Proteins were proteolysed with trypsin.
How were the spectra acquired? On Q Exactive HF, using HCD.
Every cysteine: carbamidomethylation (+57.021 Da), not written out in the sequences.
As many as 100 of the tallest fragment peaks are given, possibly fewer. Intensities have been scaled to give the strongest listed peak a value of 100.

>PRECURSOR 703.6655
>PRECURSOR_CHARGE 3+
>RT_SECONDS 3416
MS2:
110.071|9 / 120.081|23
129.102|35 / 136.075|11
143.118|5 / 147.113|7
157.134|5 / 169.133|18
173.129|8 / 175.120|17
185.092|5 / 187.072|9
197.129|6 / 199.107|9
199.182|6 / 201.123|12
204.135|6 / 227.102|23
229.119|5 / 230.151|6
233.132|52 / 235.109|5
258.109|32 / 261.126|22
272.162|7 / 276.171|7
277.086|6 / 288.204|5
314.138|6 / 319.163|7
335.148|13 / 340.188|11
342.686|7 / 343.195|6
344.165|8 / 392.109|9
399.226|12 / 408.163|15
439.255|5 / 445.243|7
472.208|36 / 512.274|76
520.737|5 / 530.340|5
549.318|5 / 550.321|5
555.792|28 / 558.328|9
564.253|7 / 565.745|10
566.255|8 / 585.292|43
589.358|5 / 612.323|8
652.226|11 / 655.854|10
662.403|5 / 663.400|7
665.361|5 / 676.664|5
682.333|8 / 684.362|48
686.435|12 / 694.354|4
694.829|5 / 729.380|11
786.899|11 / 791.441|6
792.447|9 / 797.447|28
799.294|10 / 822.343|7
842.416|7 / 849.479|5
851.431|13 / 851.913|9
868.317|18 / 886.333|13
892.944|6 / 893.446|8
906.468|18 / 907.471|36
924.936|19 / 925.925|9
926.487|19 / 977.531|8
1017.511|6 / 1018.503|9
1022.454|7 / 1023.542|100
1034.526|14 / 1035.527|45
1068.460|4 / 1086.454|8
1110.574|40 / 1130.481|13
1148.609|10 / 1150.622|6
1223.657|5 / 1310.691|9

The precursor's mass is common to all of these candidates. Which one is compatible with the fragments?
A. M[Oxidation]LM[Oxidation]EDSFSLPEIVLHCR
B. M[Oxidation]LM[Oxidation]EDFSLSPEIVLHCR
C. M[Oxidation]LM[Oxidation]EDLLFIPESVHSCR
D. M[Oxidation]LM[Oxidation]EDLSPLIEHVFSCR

Choice B (M[Oxidation]LM[Oxidation]EDFSLSPEIVLHCR). For the b and y ions, the match counts are 22 for A, 26 for B, 9 for C and 9 for D.

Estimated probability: 99%
Annotation: 175.12 (y1); 335.15 (y2); 472.21 (y3); 585.29 (y4); 684.36 (y5); 342.69 (y5 2+); 797.45 (y6); 399.23 (y6 2+); 926.49 (y7); 1023.54 (y8); 512.27 (y8 2+); 1110.57 (y9); 555.79 (y9 2+); 1223.66 (y10); 612.32 (y10 2+); 1310.69 (y11); 655.85 (y11 2+); 729.38 (y12 2+); 786.90 (y13 2+); 924.94 (y15 2+); 261.13 (b2); 408.16 (b3); 652.23 (b5); 799.29 (b6); 886.33 (b7); 1086.45 (b9); 842.42 (y14-H2O 2+); 197.13 (b2-CH4SO); 344.17 (b3-CH4SO); 868.32 (b7-H2O); 1022.45 (b9-CH4SO); 233.13 (a2); 682.33 (p-CH4SO 3+); 173.13 (internal SL-CO); 185.09 (internal SP); 199.11 (internal PE-CO); 201.12 (internal SL); 227.10 (internal PE); 235.11 (internal FS); 277.09 (internal M[Oxidation]E); 314.14 (internal SPE); 340.19 (internal PEI); 439.26 (internal PEIV); 110.07 (immonium H); 120.08 (immonium F)
Probable second peptide in the scan: ADALQDEINFLR, 2+, precursor 702.86. Ions: 187.07 (b2); 258.11 (b3); 288.20 (y2); 549.32 (y4); 662.40 (y5); 791.44 (y6); 906.47 (y7); 1034.53 (y8)